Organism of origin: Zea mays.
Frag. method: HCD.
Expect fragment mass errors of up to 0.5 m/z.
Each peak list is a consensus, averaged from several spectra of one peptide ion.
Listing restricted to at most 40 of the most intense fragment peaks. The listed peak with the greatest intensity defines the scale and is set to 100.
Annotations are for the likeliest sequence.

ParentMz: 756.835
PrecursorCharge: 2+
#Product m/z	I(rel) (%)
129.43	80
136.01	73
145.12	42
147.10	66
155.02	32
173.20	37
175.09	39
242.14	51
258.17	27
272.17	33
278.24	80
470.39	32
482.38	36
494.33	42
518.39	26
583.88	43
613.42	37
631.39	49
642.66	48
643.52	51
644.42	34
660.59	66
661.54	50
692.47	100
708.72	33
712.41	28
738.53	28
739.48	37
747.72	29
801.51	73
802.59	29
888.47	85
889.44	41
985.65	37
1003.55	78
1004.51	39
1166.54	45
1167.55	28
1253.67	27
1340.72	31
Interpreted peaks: 147.10 (y_1 +K), 278.24 (y_2 +M), 494.33 (y_4 +TD), 631.39 (y_5 +H), 801.51 (y_7 +GL), 888.47 (y_8 +S), 1003.55 (y_9 +D), 1166.54 (y_10 +Y), 583.88 (y_10++), 1253.67 (y_11 +S), 1340.72 (y_12 +S), 173.20 (b_2 +AT), 712.41 (b_7), 242.14 (b_3-H2O), 145.12 (a_2), 747.72 (precursor-H2O++), 136.01 (immonium Y), 802.59 (y_7 isotope), 889.44 (y_8 isotope), 1004.51 (y_9 isotope), 1167.55 (y_10 isotope)
Best match: ATSSYDSGLHTDMK
Posterior probability: 0.99
PTMs: none
Bonds covered: 10 of 13
Order taken from the database: A1-T2, G8-L9, T11-D12